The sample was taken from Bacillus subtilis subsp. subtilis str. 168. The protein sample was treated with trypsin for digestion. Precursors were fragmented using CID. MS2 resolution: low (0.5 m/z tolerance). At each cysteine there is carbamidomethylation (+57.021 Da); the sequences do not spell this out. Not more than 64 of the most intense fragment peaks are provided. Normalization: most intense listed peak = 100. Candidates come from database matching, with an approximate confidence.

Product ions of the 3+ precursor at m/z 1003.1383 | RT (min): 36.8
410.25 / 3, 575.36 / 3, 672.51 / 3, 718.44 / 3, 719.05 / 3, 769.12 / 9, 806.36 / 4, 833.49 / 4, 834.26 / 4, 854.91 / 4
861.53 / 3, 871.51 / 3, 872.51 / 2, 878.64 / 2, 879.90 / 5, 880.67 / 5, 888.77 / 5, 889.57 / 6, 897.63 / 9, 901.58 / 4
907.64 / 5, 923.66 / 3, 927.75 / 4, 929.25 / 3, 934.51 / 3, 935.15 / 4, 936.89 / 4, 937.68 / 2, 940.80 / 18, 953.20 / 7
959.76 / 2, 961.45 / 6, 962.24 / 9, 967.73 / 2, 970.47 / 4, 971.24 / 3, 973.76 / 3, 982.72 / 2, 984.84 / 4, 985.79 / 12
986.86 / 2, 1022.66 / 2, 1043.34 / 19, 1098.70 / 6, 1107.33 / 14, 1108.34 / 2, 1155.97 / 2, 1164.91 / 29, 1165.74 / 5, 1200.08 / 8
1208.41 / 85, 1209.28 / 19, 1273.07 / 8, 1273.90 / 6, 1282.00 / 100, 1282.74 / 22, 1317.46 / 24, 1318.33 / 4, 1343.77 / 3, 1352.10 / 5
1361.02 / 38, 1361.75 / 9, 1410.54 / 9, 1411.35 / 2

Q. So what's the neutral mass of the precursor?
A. 3006.393 Da = 3 × (m/z − 1.00728).

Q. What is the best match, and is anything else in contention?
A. STVSAFSDQYQQETGDQLTDFNKGNVK
How sure: 0.99

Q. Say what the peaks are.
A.
  1022.66 y9
  718.44 y13^2+
  769.12 y14^2+ +T
  833.49 y15^2+ +E
  897.63 y16^2+ +Q
  961.45 y17^2+ +Q
  1043.34 y18^2+ +Y
  1107.33 y19^2+ +Q
  1164.91 y20^2+ +D
  1208.41 y21^2+ +S
  1282.00 y22^2+ +F
  1317.46 y23^2+ +A
  1361.02 y24^2+ +S
  1410.54 y25^2+ +V
  940.80 y25^3+
  936.89 b17^2+
  1361.75 y12-NH3
  575.36 b6-H2O

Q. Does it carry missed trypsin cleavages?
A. 1, C-terminal to K23.

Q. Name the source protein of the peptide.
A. NH(3)-dependent NAD(+) synthetase (nadE, P08164), residues 110 to 136.

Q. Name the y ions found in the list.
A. y9, y13, y14, y15, y16, y17, y18, y19, y20, y21, y22, y23, y24 and y25.

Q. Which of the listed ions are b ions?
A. b17.